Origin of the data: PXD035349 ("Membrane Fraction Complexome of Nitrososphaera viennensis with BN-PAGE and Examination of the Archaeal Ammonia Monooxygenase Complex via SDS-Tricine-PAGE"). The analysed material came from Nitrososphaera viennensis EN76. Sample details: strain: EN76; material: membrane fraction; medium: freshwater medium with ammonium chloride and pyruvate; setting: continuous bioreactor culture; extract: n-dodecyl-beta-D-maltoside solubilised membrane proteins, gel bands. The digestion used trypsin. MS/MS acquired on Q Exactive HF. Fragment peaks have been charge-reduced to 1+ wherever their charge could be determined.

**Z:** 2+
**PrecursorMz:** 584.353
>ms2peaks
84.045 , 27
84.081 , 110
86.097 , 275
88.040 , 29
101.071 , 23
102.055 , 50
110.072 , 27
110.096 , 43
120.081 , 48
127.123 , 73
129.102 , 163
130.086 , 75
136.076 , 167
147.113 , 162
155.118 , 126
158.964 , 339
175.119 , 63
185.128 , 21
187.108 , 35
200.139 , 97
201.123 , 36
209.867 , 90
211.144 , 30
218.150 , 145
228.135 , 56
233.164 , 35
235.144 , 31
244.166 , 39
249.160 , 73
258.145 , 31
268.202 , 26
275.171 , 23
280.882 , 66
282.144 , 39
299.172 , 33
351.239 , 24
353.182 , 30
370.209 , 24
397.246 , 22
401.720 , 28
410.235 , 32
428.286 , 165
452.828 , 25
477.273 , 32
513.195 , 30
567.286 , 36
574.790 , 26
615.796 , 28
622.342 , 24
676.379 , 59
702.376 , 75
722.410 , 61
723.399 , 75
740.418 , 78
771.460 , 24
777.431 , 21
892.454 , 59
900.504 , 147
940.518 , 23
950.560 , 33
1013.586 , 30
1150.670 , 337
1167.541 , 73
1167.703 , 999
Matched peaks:
| m/z | ion |
|---|---|
| 1167.70 | prec |
| 86.10 | L/I immonium |
| 428.29 | y4 |
| 129.10 | y1-H2O |
| 147.11 | y1 |
| 900.50 | y8 |
| 218.15 | y2 |
| 155.12 | b1 |
| 84.08 | K-NH3 immonium |
| 200.14 | y2-H2O |
| 740.42 | b6 |
| 130.09 | y1-NH3 |
| 723.40 | b6-NH3 |
| 127.12 | a1 |
| 722.41 | b6-H2O |
| 102.06 | E immonium |
| 201.12 | y2-NH3 |
| 950.56 | b8 |
| 410.24 | b7-H2O²⁺ |
| 1013.59 | y9 |
| 84.05 | E-H2O immonium |
| 268.20 | b2 |
| 622.34 | b5-NH3 |
| 771.46 | y7 |
| 397.25 | b3 |
Leading candidate: (+26.02)-KLEELTPLAK (0.90)
Modified residues: an acetaldehyde adduct on the N-terminus | Calculated mass: 1166.6911 Da | Share of listed intensity explained: 57% | Bond coverage: 6 of 9 | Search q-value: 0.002 | Protein match: 4Fe-4S ferredoxin iron-sulfur binding domain protein (NVIE_000360, A0A060HBR3) | Species: Nitrososphaera viennensis | Precursor neutral mass: 1166.691 Da | Order not shown by the fragments: E4-T6, P7-L8